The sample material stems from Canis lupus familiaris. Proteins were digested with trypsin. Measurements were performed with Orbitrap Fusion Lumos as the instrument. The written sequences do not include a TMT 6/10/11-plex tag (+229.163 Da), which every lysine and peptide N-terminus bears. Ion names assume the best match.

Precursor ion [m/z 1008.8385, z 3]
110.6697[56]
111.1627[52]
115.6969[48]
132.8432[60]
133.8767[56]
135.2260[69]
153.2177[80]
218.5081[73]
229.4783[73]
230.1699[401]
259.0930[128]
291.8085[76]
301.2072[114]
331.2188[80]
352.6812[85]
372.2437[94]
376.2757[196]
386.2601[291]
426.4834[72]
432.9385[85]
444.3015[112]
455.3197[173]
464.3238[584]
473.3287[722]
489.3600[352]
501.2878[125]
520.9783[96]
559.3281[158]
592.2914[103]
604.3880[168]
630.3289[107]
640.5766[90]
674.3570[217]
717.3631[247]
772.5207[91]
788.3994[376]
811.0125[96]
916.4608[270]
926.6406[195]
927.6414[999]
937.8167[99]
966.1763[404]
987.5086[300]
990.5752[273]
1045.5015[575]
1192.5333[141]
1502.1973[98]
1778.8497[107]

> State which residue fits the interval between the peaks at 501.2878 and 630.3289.
The spacing of 129.0411 matches glutamate (E), whose residue mass is 129.0426.

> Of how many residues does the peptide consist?
Number of residues: 20.

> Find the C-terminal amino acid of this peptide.
Lysine, K.

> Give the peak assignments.
927.6414	y4
473.3287	y2
464.3238	y4 2+
1045.5015	b8
230.1699	cleaved tag
788.3994	b6
987.5086	precursor-CH4SO 3+
916.4608	b7
717.3631	b5
376.2757	y1
455.3197	y2-H2O
1192.5333	b9
259.0930	internal EE
501.2878	b3
301.2072	b1
630.3289	b4
372.2437	b2

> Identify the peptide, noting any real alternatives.
1. AAEESAQEM(+15.99)M(+15.99)EEEEEIPKPK | 0.99

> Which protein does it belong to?
G1 to S phase transition 1 (GSPT1, A0A8C0N684), residues 244 to 263.

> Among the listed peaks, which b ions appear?
b1, b2, b3, b4, b5, b6, b7, b8 and b9.

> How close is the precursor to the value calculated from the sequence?
Compared with the calculated m/z (1008.8381), the error amounts to +0.4 ppm.

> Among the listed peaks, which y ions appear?
y1, y2 and y4.